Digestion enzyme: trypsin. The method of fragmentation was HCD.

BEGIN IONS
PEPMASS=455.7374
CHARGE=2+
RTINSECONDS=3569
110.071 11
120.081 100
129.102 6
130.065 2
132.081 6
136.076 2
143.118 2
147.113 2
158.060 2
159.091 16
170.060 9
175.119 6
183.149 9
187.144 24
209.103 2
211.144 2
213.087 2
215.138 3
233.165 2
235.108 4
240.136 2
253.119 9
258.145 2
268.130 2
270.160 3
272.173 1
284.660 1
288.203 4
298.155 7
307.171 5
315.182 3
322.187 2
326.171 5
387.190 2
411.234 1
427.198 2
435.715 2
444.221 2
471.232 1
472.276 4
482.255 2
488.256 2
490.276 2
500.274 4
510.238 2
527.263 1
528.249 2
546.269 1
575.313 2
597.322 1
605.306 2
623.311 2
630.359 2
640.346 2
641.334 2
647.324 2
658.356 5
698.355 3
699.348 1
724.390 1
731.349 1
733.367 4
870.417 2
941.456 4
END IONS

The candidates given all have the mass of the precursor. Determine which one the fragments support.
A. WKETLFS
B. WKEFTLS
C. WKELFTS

A
Matched b and y ions by option: 5 for A, 3 for B and 3 for C.

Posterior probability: 90%
Fragment ions: 120.081 F immonium; 159.091 W immonium; 187.144 internal-TL-CO; 215.138 internal-TL; 235.108 y2-H2O; 240.136 internal-KE-H2O; 253.119 y2; 258.145 internal-KE; 298.155 b2-NH3; 315.182 b2; 427.198 b3-NH3; 444.221 b3; 472.276 internal-KETL; 527.263 b4-H2O; 528.249 b4-NH3; 630.359 a5; 640.346 b5-H2O; 641.334 b5-NH3; 658.356 b5; 724.390 y6